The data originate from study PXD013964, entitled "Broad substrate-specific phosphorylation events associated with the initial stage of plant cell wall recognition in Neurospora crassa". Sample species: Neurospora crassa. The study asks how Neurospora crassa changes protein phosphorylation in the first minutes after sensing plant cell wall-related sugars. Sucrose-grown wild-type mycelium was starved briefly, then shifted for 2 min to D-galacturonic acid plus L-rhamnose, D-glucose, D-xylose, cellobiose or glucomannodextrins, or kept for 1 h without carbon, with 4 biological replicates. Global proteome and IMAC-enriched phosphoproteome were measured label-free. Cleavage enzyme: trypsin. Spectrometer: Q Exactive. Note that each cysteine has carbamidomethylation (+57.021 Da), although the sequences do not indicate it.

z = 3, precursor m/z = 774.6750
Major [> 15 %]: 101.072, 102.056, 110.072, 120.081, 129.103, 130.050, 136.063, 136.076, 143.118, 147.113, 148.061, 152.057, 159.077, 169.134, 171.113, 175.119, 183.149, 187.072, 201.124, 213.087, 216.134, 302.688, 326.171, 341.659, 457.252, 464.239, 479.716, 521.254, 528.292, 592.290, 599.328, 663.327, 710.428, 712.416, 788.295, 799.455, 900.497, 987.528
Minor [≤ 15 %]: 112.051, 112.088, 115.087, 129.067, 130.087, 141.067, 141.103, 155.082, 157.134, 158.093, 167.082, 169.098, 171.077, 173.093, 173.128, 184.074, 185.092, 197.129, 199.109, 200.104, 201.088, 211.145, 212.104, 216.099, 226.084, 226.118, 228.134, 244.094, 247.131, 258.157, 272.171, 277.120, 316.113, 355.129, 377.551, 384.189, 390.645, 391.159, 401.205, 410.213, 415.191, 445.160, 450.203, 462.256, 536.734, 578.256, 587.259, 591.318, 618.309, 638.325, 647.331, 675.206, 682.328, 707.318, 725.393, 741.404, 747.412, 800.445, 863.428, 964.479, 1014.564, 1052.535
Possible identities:
- TRS(ph)HM(ox)AFENTSTSIAAAQM(ox)R [fair]
- T(ph)RSHM(ox)AFENTSTSIAAAQM(ox)R [speculative]
Localization is not certain.
From protein: UTP--glucose-1-phosphate uridylyltransferase (NCU02797, Q7SEL5); Location: 30-49; Precursor neutral mass: 2321.003 Da
Peaks accounted for for the first candidate: imm Q 101.072 | imm E 102.056 | imm H 110.072 | imm R-17 112.088 | imm F 120.081 | y1-17 158.093 | y1 175.119 | b2 258.157 | b6-98^2 341.659 | b5^2 355.129 | b6^2 390.645 | int(FEN) 391.159 | b7-98^2 415.191 | y4-64 457.252 | b4-98 464.239 | b8-98^2 479.716 | y4 521.254 | y5-64 528.292 | b9-98^2 536.734 | b10-98^2 587.259 | y5 592.290 | y6-64 599.328 | y6 663.327 | y7-64 712.416 | y9-64 900.497 | y9 964.479 | y10-64 987.528